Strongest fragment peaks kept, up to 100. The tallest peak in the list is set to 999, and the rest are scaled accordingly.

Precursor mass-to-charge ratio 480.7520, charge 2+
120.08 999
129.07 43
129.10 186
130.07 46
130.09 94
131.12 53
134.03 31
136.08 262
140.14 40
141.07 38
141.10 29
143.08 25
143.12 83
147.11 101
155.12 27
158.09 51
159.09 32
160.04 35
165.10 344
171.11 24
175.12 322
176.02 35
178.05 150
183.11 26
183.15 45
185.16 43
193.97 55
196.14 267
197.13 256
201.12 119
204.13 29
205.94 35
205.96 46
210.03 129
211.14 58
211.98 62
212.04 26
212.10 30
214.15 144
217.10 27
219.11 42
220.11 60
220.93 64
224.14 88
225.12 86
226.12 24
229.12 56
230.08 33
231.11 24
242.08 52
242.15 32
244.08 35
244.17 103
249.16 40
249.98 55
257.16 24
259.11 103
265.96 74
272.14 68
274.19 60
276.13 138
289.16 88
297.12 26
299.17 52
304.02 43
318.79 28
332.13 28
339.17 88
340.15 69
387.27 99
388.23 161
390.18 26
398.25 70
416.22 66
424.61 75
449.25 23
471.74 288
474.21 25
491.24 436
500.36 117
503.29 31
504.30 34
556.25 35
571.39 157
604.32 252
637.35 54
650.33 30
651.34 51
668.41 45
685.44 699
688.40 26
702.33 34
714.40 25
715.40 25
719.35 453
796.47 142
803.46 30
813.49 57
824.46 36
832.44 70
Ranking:
#1 QLDLCVNR [firm]
Mass error: +3.7 ppm
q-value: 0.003
Protein's organism: Homo sapiens
Peak assignments: 719.35 y6 | 491.24 y4 | 175.12 y1 | 471.74 precursor-18^2 | 604.32 y5 | 388.23 y3 | 214.15 a2 | 224.14 b2-18 | 289.16 y2 | 339.17 b3-18 | 225.12 b2-17 | 832.44 y7 | 340.15 b3-17 | 272.14 y2-17 | 158.09 y1-17 | 556.25 b5-17 | 702.33 y6-17 | 242.15 b2 | 332.13 DLC internal | 474.21 y4-17

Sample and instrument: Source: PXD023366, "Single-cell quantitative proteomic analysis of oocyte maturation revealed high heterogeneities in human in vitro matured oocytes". Biological source: Homo sapiens. Sample details: material: oocyte (single cell); time: germinal vesicle stage; treatment: none (immature). Digested with trypsin. The measurements used Q Exactive HF as the mass spectrometer and HCD for fragmentation.